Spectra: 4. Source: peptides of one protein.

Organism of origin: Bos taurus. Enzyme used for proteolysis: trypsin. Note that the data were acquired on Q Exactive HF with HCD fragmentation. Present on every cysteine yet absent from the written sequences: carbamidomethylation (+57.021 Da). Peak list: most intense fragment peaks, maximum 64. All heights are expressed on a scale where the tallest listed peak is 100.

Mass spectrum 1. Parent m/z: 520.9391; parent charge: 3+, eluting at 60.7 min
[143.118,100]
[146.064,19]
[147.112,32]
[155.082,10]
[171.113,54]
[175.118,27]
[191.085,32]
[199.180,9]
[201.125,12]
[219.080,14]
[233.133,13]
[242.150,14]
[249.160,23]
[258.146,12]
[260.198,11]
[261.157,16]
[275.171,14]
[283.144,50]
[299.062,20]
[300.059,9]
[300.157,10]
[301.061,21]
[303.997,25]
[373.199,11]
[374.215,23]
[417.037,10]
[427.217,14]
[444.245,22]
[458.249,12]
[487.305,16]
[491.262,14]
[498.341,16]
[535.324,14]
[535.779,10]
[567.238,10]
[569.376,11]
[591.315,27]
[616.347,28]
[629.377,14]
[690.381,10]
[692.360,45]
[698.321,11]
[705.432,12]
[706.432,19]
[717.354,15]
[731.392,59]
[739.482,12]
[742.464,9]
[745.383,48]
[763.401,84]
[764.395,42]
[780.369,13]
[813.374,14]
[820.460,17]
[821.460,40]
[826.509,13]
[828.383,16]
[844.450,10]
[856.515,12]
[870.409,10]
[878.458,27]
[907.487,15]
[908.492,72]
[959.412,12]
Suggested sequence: GPPAPAPEVEELAQR (prob. 99%)
Assigned peaks: y6 = 745.383 | y5 = 616.347 | y1 = 175.118 | y3 = 374.215 | y4 = 487.305 | b8 = 717.354 | b6 = 491.262 | y6^2+ = 373.199 | y5-NH3^2+ = 300.157 | y9^2+ = 535.779 | y7 = 844.450 | b2 = 155.082
Another precursor seems to contribute: MSDGLFLQK, charge 2, m/z 519.77; its peaks: y1 = 147.112 | b2 = 219.080 | y2 = 275.171 | y4 = 535.324 | y6 = 705.432 | y7 = 820.460 | y8 = 907.487

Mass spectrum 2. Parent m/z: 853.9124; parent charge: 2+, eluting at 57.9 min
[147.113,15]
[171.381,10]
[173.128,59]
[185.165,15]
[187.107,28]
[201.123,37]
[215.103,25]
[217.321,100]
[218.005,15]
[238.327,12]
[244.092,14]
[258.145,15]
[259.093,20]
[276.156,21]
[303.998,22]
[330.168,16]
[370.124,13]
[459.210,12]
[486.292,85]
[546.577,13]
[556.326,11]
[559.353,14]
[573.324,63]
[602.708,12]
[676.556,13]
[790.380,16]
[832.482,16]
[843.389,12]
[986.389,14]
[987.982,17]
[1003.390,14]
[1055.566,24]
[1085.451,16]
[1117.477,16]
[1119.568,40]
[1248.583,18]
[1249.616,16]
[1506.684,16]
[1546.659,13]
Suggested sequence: SLEEEGQM(+15.99)TLSPLEK (prob. 99%)
Assigned peaks: y4 = 486.292 | y5 = 573.324 | a2 = 173.128 | y10 = 1119.568 | b2 = 201.123 | y2 = 276.156 | EE internal = 259.093 | y13 = 1506.684 | b10-NH3 = 1117.477 | b3 = 330.168 | y2-H2O = 258.145 | y1 = 147.113 | b9-H2O = 1003.390 | b4 = 459.210

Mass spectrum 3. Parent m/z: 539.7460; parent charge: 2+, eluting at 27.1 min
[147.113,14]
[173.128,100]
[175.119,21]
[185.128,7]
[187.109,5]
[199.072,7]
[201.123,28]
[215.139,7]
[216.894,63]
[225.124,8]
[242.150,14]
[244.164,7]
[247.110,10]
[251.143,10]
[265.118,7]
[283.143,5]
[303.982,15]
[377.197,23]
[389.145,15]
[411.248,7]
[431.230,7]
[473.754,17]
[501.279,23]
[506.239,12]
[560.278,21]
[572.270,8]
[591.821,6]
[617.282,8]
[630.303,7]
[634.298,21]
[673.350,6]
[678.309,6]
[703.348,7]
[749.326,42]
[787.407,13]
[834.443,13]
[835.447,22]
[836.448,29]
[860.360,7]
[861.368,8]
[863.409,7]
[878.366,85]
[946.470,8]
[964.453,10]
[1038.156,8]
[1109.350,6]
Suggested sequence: SLEDQEAMR (prob. 99%)
Assigned peaks: a2 = 173.128 | y7 = 878.366 | y6 = 749.326 | b2 = 201.123 | y3 = 377.197 | y1 = 175.119 | y5 = 634.298 | y4 = 506.239 | y7-H2O = 860.360

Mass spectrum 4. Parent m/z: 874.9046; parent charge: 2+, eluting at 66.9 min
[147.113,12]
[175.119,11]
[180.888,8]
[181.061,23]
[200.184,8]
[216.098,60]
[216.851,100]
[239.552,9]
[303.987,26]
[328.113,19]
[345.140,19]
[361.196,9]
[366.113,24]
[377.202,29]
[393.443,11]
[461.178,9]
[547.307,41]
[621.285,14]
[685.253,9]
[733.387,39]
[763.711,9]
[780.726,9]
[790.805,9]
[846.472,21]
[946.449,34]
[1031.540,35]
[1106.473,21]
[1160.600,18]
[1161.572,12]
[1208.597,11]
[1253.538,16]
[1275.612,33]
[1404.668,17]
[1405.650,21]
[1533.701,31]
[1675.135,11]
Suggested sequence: SQEEDEGQLWGLTEK (prob. 99%)
Assigned peaks: b2 = 216.098 | y5 = 547.307 | y6 = 733.387 | y9 = 1031.540 | y11 = 1275.612 | y13 = 1533.701 | y3 = 377.202 | y7 = 846.472 | b3 = 345.140 | b3-NH3 = 328.113 | y10 = 1160.600 | y12 = 1404.668 | y1 = 147.113

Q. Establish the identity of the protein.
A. Nestin (NES, A0AAA9SDR8).